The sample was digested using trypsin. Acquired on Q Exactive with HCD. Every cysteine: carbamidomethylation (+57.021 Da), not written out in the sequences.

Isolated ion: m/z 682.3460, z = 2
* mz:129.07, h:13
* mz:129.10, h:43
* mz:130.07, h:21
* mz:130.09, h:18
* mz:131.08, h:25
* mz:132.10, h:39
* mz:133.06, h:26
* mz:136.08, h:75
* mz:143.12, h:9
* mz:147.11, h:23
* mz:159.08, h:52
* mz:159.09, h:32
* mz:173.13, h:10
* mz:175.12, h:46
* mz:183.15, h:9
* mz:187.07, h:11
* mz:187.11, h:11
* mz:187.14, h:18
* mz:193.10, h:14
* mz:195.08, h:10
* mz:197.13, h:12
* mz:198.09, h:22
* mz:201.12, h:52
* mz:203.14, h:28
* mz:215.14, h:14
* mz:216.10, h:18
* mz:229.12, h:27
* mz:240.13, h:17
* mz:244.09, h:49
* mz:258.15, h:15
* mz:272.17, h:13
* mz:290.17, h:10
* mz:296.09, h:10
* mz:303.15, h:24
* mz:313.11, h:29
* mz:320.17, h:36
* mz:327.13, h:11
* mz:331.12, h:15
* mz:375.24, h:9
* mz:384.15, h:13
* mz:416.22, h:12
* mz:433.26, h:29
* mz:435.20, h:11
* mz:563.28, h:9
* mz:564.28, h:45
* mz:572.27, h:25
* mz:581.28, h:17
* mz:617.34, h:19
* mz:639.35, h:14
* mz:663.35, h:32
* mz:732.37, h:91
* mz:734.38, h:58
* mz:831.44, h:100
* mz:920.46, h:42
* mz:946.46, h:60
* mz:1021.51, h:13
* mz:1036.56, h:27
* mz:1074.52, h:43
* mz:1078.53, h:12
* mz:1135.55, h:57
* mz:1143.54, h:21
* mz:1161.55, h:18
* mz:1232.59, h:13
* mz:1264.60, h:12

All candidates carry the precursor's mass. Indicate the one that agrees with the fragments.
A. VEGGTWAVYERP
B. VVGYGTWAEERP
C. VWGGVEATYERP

A fits best.

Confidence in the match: high
Matched peaks:
136.08 imm. Y
159.09 imm. W
198.09 internal GGT-H2O
201.12 a2
216.10 internal GGT
229.12 b2
244.09 internal EGG
258.15 a3
272.17 y2
564.28 y4
663.35 y5
734.38 y6
920.46 y7
1021.51 y8
1078.53 y9
1135.55 y10
1264.60 y11